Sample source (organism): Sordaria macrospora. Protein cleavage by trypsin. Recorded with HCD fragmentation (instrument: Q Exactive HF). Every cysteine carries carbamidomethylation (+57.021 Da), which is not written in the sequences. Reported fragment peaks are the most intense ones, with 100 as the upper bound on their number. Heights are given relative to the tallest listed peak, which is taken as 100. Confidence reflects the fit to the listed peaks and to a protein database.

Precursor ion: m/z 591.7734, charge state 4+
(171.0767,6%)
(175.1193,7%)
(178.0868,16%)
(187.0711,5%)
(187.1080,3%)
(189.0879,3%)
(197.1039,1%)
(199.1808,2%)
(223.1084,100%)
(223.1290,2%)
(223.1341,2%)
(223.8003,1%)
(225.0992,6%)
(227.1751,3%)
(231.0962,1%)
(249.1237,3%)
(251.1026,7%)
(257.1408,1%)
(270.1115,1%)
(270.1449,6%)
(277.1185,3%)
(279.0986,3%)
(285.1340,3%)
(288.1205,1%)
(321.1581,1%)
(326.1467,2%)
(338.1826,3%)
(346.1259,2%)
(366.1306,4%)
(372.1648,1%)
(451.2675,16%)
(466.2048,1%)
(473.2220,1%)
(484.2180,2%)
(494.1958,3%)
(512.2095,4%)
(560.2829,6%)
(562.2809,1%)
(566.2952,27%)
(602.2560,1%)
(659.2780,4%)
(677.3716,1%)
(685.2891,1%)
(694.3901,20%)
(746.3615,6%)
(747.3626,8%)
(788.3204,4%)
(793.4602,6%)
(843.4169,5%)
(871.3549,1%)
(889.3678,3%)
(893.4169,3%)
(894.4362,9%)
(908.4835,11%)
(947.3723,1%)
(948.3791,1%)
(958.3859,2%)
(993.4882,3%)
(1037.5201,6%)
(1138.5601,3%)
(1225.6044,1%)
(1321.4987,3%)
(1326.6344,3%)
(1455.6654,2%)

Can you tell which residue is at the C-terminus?
R = arginine.

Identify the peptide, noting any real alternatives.
SYDATSHFETSTEDVKDIYR
Est. probability: 99%

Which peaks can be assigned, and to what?
223.1084 [a2], 566.2952 [y4], 694.3901 [y5], 451.2675 [y3], 908.4835 [y7], 251.1026 [b2], 175.1193 [y1], 225.0992 [internal SH], 793.4602 [y6], 171.0767 [internal TS-H2O], 1037.5201 [y8], 187.0711 [internal DA], 366.1306 [b3], 338.1826 [y2], 189.0879 [internal TS], 279.0986 [internal YD], 285.1340 [internal HF], 277.1185 [internal FE], 249.1237 [internal FE-CO], 326.1467 [internal TSH], 346.1259 [internal TED], 257.1408 [internal HF-CO], 1225.6044 [y10], 197.1039 [internal SH-CO], 321.1581 [y2-NH3], 288.1205 [internal DAT], 372.1648 [internal SHF], 231.0962 [internal ET]

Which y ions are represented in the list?
y1, y2, y3, y4, y5, y6, y7, y8 and y10.